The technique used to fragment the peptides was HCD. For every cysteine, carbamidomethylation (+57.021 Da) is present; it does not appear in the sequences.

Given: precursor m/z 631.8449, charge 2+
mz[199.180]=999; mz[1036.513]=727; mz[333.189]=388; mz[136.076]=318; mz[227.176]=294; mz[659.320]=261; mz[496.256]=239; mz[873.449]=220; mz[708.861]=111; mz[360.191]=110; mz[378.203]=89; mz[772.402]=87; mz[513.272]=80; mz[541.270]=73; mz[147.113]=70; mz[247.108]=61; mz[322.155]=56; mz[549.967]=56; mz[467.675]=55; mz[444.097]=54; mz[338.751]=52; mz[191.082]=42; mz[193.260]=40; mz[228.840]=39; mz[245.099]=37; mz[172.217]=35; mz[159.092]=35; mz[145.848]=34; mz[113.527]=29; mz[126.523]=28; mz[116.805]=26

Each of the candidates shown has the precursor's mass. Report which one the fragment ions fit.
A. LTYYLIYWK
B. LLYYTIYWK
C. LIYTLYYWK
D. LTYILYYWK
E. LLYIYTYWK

Option C, LIYTLYYWK. Totals of matched b and y ions: 5 for A, 6 for B, 8 for C, 6 for D and 6 for E.

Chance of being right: 99%
Fragment matches:
* 199.180 = a2
* 1036.513 = y7
* 333.189 = y2
* 136.076 = imm Y
* 227.176 = b2
* 659.320 = y4
* 496.256 = y3
* 873.449 = y6
* 360.191 = IYT-H2O internal
* 378.203 = IYT internal
* 772.402 = y5
* 147.113 = y1
* 159.092 = imm W